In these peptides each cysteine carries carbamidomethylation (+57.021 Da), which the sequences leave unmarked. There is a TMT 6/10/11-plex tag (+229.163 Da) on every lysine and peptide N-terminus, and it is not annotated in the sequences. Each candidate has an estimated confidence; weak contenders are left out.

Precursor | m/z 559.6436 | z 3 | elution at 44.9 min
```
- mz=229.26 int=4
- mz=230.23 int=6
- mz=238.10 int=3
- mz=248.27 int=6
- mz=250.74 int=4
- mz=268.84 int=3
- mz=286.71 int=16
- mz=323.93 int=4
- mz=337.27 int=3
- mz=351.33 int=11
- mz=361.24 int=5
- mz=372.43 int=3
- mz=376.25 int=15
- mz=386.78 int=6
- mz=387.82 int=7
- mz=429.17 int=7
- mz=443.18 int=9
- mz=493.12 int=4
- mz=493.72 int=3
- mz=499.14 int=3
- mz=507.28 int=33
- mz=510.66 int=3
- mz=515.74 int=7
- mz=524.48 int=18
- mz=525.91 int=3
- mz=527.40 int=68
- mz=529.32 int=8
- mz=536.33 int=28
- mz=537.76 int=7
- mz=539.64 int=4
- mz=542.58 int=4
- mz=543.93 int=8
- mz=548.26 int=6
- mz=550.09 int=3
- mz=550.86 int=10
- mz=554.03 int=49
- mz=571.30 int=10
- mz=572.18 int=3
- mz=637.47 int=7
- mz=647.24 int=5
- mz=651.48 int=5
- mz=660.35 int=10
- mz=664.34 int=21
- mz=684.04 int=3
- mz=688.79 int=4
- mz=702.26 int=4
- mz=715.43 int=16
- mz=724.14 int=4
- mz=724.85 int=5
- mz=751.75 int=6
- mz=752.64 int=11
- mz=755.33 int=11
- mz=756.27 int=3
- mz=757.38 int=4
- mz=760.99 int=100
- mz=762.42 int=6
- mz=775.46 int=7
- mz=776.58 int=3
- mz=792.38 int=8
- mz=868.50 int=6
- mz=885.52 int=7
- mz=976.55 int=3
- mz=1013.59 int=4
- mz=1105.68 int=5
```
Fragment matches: 376.25 is y1 | 536.33 is y2 | 664.34 is y3 | 792.38 is y4 | 976.55 is y6 | 1105.68 is y7 | 688.79 is y9^2 | 286.71 is b3^2 | 351.33 is b4^2 | 386.78 is b5^2 | 885.52 is b6 | 443.18 is b6^2 | 1013.59 is b7 | 507.28 is b7^2 | 571.30 is b8^2 | 651.48 is b9^2 | 755.33 is b5-17 | 756.27 is b5-17 iso1
Top hit: ARDEALQQCK
Assignment confidence: 99%
PTMs: only the fixed ones
Elemental formula: C64[13C]8H123N19[15N]2O22S
Theoretical neutral mass: 1675.9081 Da
Matched intensity: 30%
Bond coverage: 8 of 9
Protein match: E3 ubiquitin protein ligase (PAPYR_3545, A0ABQ8UPF6)
Position in protein: 677-686
Organism: Paratrimastix pyriformis
Measured neutral mass: 1675.909 Da

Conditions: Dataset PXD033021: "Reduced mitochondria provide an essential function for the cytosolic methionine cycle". Species of origin: Paratrimastix pyriformis. Conditions of this sample: material: cells; tmt channels: differential centrifugation subcellular fractions (LOPIT). The proteins had been digested by trypsin. Instrument = Orbitrap Fusion; fragmentation = CID. Fragment tolerance: 0.5 m/z.